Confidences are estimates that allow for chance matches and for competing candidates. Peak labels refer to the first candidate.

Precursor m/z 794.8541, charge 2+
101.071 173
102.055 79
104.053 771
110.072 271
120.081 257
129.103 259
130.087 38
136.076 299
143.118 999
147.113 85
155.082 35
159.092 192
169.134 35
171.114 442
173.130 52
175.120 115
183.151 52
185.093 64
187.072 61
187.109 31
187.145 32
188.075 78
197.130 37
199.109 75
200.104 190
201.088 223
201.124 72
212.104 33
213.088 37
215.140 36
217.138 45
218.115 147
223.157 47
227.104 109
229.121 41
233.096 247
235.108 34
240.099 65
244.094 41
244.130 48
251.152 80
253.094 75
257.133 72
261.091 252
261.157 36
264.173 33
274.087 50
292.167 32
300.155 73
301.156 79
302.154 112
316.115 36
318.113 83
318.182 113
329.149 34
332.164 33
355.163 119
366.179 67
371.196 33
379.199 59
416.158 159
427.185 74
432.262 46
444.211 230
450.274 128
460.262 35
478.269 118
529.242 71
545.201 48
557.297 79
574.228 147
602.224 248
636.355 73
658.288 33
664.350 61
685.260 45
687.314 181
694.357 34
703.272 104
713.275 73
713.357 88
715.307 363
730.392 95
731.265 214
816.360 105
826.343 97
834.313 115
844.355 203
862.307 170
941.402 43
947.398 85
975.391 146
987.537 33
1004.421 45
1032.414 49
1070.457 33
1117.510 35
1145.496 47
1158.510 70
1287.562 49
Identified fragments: 143.118: a2, 104.053: immonium M, 171.114: b2, 136.076: immonium Y, 110.072: immonium H, 444.211: y4, 201.088: y2-NH3, 200.104: y2-H2O, 101.071: immonium Q, 416.158: int(YDH), 218.115: y2, 355.163: int(PEQ), 302.154: b3, 318.113: int(MEG), 557.297: y5, 102.055: immonium E, 427.185: y4-NH3, 529.242: int(YDHL), 1158.510: y10, 366.179: int(DHL), 1032.414: b9, 1287.562: y11, 545.201: int(EYDH), 1145.496: b10, 1004.421: a9, 316.115: int(EGE), 1117.510: a10, 694.357: y6, 329.149: y3-H2O
Peptide call: GIMEGEYDHLPEQA, 99%
Chemical formula: C68H101N17O25S
Theoretical neutral mass: 1587.6875 Da
Precursor mass error: +3.9 ppm
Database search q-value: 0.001
Neutral mass: 1587.694 Da
Residues whose order the peaks leave open: G1-I2, G5-D8, P11-E12, Q13-A14

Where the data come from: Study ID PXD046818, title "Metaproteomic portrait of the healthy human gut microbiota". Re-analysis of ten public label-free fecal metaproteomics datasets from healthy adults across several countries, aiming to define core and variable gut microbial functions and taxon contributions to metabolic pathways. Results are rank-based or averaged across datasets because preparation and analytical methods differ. The proteins underwent trypsin digestion. Spectra from orbitrap, fragmentation method HCD.